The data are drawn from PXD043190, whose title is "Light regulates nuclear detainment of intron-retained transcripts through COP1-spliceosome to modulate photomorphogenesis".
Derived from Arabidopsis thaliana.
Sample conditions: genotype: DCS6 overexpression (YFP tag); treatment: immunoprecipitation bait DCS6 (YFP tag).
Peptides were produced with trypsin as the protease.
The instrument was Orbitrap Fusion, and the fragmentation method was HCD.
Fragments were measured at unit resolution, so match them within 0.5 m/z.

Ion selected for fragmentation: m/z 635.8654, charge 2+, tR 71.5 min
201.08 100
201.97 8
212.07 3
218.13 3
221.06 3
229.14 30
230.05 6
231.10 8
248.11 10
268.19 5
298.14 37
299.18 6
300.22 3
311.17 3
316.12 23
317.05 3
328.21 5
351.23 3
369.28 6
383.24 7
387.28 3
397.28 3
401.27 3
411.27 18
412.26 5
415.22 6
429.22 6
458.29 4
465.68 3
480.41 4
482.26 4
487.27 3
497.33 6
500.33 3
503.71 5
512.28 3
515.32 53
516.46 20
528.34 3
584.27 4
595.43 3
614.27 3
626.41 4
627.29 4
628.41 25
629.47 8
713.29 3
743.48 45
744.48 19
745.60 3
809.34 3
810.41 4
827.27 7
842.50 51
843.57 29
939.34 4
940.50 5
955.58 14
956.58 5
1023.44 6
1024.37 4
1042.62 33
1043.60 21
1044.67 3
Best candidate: DISLVDLPGITK (99%)
Formula: C57H99N13O19
Calculated mass: 1269.7180 Da
Precursor error: -1.4 ppm
Explained intensity: 77%
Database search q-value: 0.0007
Precursor neutral mass: 1269.716 Da
Residues whose order the peaks leave open: D1-I2, P8-I10, T11-K12
Fragment ions:
* 201.08 = a2
* 229.14 = b2
* 231.10 = y2-NH3
* 248.11 = y2
* 298.14 = b3-H2O
* 316.12 = b3
* 411.27 = b4-H2O
* 429.22 = b4
* 497.33 = y5-H2O
* 500.33 = a5
* 515.32 = y5
* 516.46 = y5 isotope
* 528.34 = b5
* 628.41 = y6
* 629.47 = y6 isotope
* 743.48 = y7
* 744.48 = y7 isotope
* 842.50 = y8
* 843.57 = y8 isotope
* 955.58 = y9
* 956.58 = y9 isotope
* 1042.62 = y10
* 1043.60 = y10 isotope